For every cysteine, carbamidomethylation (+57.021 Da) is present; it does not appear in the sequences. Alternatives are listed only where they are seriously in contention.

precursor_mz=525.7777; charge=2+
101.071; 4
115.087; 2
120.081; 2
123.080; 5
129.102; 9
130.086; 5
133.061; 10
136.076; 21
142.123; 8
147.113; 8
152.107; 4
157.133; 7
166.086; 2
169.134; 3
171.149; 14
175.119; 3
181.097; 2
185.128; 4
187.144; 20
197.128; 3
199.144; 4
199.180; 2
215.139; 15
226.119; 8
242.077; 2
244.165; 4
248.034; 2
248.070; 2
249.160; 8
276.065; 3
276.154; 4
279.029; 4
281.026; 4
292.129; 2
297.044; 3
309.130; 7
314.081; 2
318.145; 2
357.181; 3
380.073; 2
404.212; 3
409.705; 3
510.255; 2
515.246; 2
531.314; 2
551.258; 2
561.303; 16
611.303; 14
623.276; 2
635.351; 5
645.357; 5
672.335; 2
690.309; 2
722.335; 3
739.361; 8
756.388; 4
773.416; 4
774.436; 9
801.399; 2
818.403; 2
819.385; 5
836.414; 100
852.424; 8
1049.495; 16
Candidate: LTPQTFSEK
ID confidence: 0.99
PTMs: none | Molecular formula: C47H75N11O16 | Source protein: DnaJ homolog subfamily C member 10 (DNAJC10, Q8IXB1) | Organism: Homo sapiens | Observed mass: 1049.541 Da
Interpreted peaks: [(147.11, "y1"), (276.15, "y2"), (510.26, "y4"), (611.30, "y5"), (739.36, "y6"), (836.41, "y7"), (215.14, "b2"), (129.10, "y1-H2O"), (130.09, "y1-NH3"), (722.34, "y6-NH3"), (818.40, "y7-H2O"), (819.39, "y7-NH3"), (409.71, "y7-H2O++"), (197.13, "b2-H2O"), (187.14, "a2"), (226.12, "internal PQ"), (690.31, "internal PQTFSE"), (101.07, "immonium Q"), (120.08, "immonium F")]

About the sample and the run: Sample organism: Homo sapiens. Proteolysis was carried out with trypsin. Data were collected on Q Exactive HF. Fragment peaks have been charge-reduced to 1+ wherever their charge could be determined.